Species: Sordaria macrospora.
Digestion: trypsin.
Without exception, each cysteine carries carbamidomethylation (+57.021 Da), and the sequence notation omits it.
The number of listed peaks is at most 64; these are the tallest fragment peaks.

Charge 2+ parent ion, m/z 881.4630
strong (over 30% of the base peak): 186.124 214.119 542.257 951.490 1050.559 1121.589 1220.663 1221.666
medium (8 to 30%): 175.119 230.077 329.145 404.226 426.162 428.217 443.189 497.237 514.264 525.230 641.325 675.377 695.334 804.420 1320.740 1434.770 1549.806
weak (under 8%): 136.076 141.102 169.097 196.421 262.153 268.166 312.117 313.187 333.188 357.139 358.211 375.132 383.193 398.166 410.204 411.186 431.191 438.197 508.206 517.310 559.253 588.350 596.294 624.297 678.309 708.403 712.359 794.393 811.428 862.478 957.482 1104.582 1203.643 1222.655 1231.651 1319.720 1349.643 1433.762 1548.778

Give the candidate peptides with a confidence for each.
NVDNVVAVFESALAASR
Assignment confidence: 0.99
Not ruled out: n/a

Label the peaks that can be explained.
y1 +R (175.119), y2 +S (262.153), y3 +A (333.188), y4 +A (404.226), y5 +L (517.310), y6 +A (588.350), y7 +S (675.377), y8 +E (804.420), y9 +F (951.490), y10 +V (1050.559), y11 +A (1121.589), y12 +V (1220.663), y13 +V (1319.720), y14 +N (1433.762), b2 +NV (214.119), b3 +D (329.145), b4 +N (443.189), b5 +V (542.257), b6 +V (641.325), b7 +A (712.359), b8 +V (811.428), y11-NH3 (1104.582), y12-NH3 (1203.643), b3-NH3 (312.117), b4-NH3 (426.162), b5-NH3 (525.230), b6-NH3 (624.297), b7-NH3 (695.334), b8-NH3 (794.393), a2 (186.124), a5 (514.264), int DN (230.077), int NVV (313.187), int VDNV (428.217), y12 M+1 (1221.666)

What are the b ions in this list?
b2, b3, b4, b5, b6, b7 and b8.

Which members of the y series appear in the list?
y1, y2, y3, y4, y5, y6, y7, y8, y9, y10, y11, y12, y13 and y14.

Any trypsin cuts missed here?
No missed sites.

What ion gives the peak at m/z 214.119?
Peak at m/z 214.119, assigned b2: the first 2 residues (NV), charge 1+.